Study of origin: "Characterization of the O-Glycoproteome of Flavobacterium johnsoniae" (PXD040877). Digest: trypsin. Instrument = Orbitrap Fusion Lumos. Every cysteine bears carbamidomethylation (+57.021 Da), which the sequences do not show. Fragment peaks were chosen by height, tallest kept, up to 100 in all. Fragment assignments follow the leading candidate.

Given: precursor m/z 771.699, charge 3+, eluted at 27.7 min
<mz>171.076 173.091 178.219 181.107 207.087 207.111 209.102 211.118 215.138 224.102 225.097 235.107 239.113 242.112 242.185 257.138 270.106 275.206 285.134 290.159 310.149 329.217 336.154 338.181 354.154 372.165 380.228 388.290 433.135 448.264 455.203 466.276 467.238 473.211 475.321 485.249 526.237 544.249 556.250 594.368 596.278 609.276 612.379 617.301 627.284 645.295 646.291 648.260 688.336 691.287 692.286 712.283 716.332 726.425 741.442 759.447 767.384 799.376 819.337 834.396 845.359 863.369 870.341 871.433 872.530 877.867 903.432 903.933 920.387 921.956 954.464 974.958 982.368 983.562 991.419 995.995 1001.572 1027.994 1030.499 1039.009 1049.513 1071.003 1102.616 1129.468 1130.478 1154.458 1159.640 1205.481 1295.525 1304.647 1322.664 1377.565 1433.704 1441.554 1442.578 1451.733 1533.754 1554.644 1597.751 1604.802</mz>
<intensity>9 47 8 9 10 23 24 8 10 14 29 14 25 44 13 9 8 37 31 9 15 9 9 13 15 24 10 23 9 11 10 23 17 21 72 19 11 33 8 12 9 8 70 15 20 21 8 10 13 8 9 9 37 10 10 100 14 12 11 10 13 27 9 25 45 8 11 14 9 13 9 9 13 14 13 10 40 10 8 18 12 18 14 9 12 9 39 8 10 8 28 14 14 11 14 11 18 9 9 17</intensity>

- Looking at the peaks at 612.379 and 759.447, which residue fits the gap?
  Measured gap 147.068 versus residue mass 147.068: a match to phenylalanine (F).

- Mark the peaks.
  275.206 = y2 +KK, 388.290 = y3 +L, 475.321 = y4 +S, 612.379 = y5 +H, 759.447 = y6 +F, 380.228 = y6^2+, 872.530 = y7 +I, 1001.572 = y8 +E, 1102.616 = y9 +T, 1159.640 = y10 +G, 1322.664 = y11 +M[Dioxidation], 1597.751 = y13 +M[Oxidation]Q, 903.432 = y15^2+ +HA, 1071.003 = y18^2+ +SFT, 173.091 = b2 +AT, 645.295 = b6, 716.332 = b7 +A, 863.369 = b8 +M[Oxidation], 991.419 = b9 +Q, 1154.458 = b10 +M[Dioxidation], 1441.554 = b13 +GTE, 1554.644 = b14 +I, 594.368 = y5-H2O, 741.442 = y6-H2O, 983.562 = y8-H2O, 1433.704 = y12-NH3, 1533.754 = y13-CH4SO, 1604.802 = y14-CH4SO, 871.433 = y15-CH4SO^2+, 1039.009 = y18-CH4SO^2+, 242.112 = b3-H2O, 627.284 = b6-H2O, 845.359 = b8-H2O, 1377.565 = b13-CH4SO, 712.283 = b13-H2O^2+, 617.301 = a6, 688.336 = a7, 181.107 = int(HA-CO), 207.087 = int(HS-H2O), 207.111 = int(SF-CO), 209.102 = int(HA), 211.118 = int(TH-CO), 225.097 = int(HS), 235.107 = int(SF), 239.113 = int(TH), 242.185 = int(LK), 257.138 = int(FH-CO), 285.134 = int(FH), 310.149 = int(THA), 329.217 = int(SLK), 336.154 = int(TSF), 338.181 = int(HSL), 354.154 = int(FHS-H2O), 372.165 = int(FHS), 466.276 = int(HSLK), 473.211 = int(SFTH), 485.249 = int(IFHS), 903.933 = y15^2+ M+1

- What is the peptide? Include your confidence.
  ATSFTHAM[Oxidation]QM[Dioxidation]GTEIFHSLKK
P(correct): 90%

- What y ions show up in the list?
  y2, y3, y4, y5, y6, y7, y8, y9, y10, y11, y13, y15 and y18.